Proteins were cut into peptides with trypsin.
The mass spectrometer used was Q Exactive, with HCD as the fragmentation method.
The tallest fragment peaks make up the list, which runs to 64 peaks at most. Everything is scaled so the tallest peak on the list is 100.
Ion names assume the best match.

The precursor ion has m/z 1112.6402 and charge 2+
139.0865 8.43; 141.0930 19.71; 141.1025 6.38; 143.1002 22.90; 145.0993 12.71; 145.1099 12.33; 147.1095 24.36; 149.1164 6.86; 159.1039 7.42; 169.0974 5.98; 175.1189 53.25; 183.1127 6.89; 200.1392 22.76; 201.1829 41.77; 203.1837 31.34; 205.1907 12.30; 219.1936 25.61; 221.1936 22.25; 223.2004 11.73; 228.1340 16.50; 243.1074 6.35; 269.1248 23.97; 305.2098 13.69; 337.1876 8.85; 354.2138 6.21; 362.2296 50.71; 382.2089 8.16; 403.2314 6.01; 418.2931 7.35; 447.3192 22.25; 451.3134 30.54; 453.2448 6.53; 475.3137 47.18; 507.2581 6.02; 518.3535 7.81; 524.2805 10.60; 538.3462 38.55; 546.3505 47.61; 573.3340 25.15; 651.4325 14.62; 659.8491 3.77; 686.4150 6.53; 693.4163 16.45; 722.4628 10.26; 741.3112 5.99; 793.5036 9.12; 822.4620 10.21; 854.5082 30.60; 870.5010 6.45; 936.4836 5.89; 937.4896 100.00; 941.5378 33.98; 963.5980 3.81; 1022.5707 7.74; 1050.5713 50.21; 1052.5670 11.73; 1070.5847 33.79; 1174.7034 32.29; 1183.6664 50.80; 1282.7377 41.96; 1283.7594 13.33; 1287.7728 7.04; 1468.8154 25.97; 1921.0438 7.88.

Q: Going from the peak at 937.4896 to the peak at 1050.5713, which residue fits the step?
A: Measured gap 113.0817 versus residue mass 113.0841: a match to leucine or isoleucine (L/I).

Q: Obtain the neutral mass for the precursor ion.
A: Applying (m/z − 1.00728) × 2 yields 2223.266 Da.

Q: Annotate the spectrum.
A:
305.2098: cleaved tag
362.2296: b1
447.3192: a2
451.3134: y1
453.2448: PNGLA internal
475.3137: b2
518.3535: a3
524.2805: PNGLAA internal
538.3462: y2
546.3505: b3
651.4325: y3
693.4163: b4
722.4628: y4
793.5036: y5
822.4620: b5
937.4896: b6
963.5980: y7
1022.5707: a7
1050.5713: b7
1174.7034: y9
1287.7728: y10

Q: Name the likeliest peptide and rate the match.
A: (itraq8)-GLAFEDIPNGLAAISK(itraq8) - 0.99

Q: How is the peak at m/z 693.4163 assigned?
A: The annotation at m/z 693.4163 is b4, which stands for the first 4 residues (GLAF), charge 1+.

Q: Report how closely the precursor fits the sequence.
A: Theoretical m/z 1112.6435; mass error -3.0 ppm.

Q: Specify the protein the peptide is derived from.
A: Uncharacterized protein (PCOR1329_LOCUS20002, A0ABN9RH50, Prorocentrum cordatum), residues 337 to 352 (not unique: other genes encoding it, 2).